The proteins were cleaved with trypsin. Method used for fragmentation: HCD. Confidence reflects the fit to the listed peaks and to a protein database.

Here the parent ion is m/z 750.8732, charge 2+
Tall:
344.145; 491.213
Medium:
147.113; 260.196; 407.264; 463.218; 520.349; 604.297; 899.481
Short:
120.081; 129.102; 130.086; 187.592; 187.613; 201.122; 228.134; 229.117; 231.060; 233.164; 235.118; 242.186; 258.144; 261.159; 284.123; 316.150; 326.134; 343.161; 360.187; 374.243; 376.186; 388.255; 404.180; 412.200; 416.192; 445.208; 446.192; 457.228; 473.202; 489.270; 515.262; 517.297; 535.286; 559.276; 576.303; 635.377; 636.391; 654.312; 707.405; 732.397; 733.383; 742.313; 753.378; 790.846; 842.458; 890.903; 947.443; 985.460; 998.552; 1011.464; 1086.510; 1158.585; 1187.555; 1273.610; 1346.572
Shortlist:
1. LNDC[Carbamidomethyl]VGPEVEAAVK - 0.90
Molecular formula: C63H105N17O23S
Calculated mass: 1499.7290 Da
Precursor mass error: +1.9 ppm
Neutral mass: 1499.732 Da
Termini: one end was not made by the enzyme
Identified fragments:
m/z 129.102: y1-18
m/z 130.086: y1-17
m/z 147.113: y1
m/z 228.134: b2
m/z 326.134: b3-17
m/z 343.161: b3
m/z 388.255: y4
m/z 517.297: y5
m/z 842.458: y8
m/z 899.481: y9
m/z 998.552: y10
m/z 1158.585: y11
m/z 1273.610: y12